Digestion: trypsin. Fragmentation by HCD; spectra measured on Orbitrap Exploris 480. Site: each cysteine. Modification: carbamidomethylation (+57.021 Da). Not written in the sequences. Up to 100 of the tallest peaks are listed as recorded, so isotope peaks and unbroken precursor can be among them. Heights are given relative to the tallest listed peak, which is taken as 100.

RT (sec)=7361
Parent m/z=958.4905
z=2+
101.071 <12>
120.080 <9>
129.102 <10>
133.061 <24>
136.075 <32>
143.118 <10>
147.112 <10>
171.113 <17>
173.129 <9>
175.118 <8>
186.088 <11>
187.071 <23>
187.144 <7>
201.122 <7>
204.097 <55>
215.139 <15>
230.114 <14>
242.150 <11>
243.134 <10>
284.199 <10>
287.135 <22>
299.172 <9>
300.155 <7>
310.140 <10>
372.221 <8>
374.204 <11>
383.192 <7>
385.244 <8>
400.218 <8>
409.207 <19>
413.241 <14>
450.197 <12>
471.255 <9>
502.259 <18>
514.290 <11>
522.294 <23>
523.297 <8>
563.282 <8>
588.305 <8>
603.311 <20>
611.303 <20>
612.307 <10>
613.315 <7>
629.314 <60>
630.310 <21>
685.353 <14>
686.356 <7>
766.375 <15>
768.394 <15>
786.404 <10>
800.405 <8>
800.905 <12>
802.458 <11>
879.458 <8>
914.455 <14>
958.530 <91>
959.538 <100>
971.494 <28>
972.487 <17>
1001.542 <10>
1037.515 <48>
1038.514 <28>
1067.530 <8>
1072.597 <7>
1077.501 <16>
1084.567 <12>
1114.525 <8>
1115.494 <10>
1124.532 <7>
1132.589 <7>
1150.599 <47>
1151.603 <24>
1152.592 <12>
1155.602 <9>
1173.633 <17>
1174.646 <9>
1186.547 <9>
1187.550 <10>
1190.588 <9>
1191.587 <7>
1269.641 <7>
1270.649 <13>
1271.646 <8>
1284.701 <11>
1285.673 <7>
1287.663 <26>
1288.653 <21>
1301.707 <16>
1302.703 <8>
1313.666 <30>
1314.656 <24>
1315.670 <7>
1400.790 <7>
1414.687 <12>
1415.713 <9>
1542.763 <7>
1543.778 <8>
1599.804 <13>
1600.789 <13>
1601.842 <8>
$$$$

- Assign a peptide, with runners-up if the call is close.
  LGLETDPPDVLYTQGLAN (prob. 99%)

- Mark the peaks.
  b6	629.314
y2	204.097
b10	1037.515
b11	1150.599
Imm-Y	136.075
b12	1313.666
b10 iso1	1038.514
y12	1287.663
b11 iso1	1151.603
y1	133.061
y2-17	187.071
internal-PPDVL	522.294
internal-TQG	287.135
y6	603.311
b6-18	611.303
internal-PPDV	409.207
y5	502.259
b2	171.113
internal-LE-28	215.139
y7	766.375
internal-PPDVLY	685.353
b4	413.241
internal-TQ	230.114
y12-17	1270.649
b15	1599.804
Imm-Q	101.071
internal-YTQG	450.197
b13	1414.687
internal-GLA	242.150
y2-18	186.088
b5	514.290
y4	374.204
internal-DPP	310.140
a2	143.118
internal-LE	243.134
b6-18 iso1	612.307
b3	284.199
y3-18	299.172
y11	1190.588
a4	385.244
internal-PDVLY	588.305
internal-PPDVL iso1	523.297
y12-17 iso1	1271.646
internal-TQGL	400.218
b14 iso1	1543.778
y8	879.458
y12-18	1269.641
y11 iso1	1191.587
y3-17	300.155
internal-PPDVLY iso1	686.356
a12	1285.673
b6-18 iso2	613.315
b14	1542.763
b11-18	1132.589